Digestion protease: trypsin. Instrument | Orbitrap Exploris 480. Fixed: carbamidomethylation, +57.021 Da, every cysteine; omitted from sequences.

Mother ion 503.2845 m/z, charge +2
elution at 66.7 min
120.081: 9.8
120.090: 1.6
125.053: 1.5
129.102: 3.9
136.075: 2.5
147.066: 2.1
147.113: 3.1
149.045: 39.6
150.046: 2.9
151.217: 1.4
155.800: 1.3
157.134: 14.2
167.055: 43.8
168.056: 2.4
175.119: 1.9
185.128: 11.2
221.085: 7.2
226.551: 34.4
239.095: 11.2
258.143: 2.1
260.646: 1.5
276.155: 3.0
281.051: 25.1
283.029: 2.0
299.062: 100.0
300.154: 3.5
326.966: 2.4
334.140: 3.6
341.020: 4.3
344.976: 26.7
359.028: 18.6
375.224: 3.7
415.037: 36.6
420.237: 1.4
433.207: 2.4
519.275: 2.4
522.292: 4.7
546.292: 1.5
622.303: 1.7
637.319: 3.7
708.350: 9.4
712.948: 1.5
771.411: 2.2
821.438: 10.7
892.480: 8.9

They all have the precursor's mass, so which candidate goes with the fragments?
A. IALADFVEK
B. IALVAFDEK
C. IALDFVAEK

(A)
Per candidate, the matched b and y ions number 9 for A, 6 for B and 6 for C.

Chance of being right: 99%
Labelled peaks: 147.113 is y1, 276.155 is y2, 375.224 is y3, 522.292 is y4, 637.319 is y5, 708.350 is y6, 821.438 is y7, 892.480 is y8, 185.128 is b2, 129.102 is y1-H2O, 258.143 is y2-H2O, 157.134 is a2, 120.081 is imm F